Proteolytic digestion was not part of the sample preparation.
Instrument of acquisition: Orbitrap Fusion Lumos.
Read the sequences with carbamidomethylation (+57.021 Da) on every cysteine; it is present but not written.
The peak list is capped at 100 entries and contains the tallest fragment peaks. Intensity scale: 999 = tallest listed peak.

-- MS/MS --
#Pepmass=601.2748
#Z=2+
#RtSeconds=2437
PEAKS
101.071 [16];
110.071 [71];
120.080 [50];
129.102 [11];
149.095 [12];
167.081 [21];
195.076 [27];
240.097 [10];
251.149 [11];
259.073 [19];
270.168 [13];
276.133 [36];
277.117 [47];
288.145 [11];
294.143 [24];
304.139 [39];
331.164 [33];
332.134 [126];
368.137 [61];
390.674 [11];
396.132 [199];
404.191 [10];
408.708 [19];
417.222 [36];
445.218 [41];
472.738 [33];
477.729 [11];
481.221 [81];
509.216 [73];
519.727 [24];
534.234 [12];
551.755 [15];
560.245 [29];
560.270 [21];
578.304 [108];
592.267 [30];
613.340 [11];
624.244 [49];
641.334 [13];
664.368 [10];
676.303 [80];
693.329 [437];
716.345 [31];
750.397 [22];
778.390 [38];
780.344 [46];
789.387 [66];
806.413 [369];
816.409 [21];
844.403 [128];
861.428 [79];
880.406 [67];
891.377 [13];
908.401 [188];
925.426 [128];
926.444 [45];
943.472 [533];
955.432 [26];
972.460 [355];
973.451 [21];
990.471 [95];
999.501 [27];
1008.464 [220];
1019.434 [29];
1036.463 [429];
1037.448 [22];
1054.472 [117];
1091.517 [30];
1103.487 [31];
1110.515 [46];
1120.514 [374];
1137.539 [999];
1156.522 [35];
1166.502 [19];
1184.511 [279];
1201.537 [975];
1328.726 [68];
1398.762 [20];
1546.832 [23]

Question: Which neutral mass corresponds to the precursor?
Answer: In daltons, 1200.535, from (m/z − 1.00728) × 2.

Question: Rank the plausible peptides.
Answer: [-17.0265]-QM[+15.9949]HLDRQQF, near certain, 99%

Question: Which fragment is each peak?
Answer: 101.07: immonium Q, 110.07: immonium H, 120.08: immonium F, 195.08: b2-CH4SO, 259.07: b2, 276.13: y2-H2O, 277.12: y2-NH3, 294.14: y2, 332.13: b3-CH4SO, 368.14: a3, 390.67: b6++, 396.13: b3, 404.19: y3-H2O, 445.22: b4-CH4SO, 481.22: a4, 509.22: b4, 560.25: b5-CH4SO, 578.30: y4, 592.27: parent-H2O++, 624.24: b5, 676.30: y5-NH3, 693.33: y5, 716.35: b6-CH4SO, 780.34: b6, 789.39: y6-NH3, 806.41: y6, 844.40: b7-CH4SO, 880.41: a7, 891.38: b7-NH3, 908.40: b7, 926.44: y7-NH3, 943.47: y7, 972.46: b8-CH4SO, 1008.46: a8, 1019.43: b8-NH3, 1036.46: b8, 1201.54: parent

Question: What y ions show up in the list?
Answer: y2, y4, y5, y6 and y7.

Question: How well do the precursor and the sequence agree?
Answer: Against the calculated m/z of 601.2746, the error is +0.4 ppm.